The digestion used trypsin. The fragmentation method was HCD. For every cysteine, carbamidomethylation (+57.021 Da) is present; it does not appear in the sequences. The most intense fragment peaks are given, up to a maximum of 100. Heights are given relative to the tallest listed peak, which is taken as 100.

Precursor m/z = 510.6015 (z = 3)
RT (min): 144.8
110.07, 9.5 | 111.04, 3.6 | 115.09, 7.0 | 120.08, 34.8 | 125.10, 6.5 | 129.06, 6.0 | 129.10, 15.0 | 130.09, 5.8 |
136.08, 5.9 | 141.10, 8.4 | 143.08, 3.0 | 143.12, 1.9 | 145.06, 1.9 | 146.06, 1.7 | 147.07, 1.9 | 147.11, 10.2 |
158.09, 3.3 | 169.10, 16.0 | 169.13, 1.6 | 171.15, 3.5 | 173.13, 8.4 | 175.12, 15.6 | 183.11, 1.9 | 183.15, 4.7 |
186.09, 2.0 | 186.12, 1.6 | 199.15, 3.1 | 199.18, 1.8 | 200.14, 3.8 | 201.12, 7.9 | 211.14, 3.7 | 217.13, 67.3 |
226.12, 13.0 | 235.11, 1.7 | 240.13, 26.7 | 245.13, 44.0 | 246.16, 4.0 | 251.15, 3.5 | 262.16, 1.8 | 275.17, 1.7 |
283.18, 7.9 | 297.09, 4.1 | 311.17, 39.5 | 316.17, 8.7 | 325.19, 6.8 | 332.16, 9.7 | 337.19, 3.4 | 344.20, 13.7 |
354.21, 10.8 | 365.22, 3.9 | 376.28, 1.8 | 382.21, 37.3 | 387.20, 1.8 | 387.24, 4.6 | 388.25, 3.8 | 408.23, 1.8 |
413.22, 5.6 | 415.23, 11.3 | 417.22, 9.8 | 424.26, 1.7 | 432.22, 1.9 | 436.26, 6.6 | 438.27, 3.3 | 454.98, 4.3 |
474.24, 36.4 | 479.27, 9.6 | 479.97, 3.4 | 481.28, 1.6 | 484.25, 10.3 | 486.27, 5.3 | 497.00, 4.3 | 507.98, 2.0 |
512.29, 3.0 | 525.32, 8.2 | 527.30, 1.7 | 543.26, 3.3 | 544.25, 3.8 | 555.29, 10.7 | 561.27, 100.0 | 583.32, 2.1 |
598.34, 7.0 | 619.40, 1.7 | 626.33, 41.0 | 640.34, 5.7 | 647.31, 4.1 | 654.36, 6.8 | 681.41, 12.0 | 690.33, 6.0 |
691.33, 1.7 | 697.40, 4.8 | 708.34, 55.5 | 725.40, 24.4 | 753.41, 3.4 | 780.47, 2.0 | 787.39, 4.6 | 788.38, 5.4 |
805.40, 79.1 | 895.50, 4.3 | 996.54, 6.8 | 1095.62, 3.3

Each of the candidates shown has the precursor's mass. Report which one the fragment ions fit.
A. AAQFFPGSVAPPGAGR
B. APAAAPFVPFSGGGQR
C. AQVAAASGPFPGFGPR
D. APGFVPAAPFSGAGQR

Best fit: B

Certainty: very strong
Fragment annotation: 175.12 [y1], 417.22 [y4], 474.24 [y5], 561.27 [y6], 708.34 [y7], 805.40 [y8], 169.10 [b2], 240.13 [b3], 311.17 [b4], 382.21 [b5], 479.27 [b6], 626.33 [b7], 725.40 [b8], 158.09 [y1-NH3], 543.26 [y6-H2O], 690.33 [y7-H2O], 787.39 [y8-H2O], 141.10 [a2], 283.18 [a4], 354.21 [a5], 598.34 [a7], 697.40 [a8], 115.09 [int(AA-CO)], 143.08 [int(AA)], 145.06 [int(SG)], 186.09 [int(GQ)], 217.13 [int(PF-CO)], 235.11 [int(FS)], 245.13 [int(PF)], 316.17 [int(APF)], 332.16 [int(PFS)], 344.20 [int(PFV)], 408.23 [int(PAAAP)], 415.23 [int(APFV)], 555.29 [int(PAAAPF)], 120.08 [immonium F]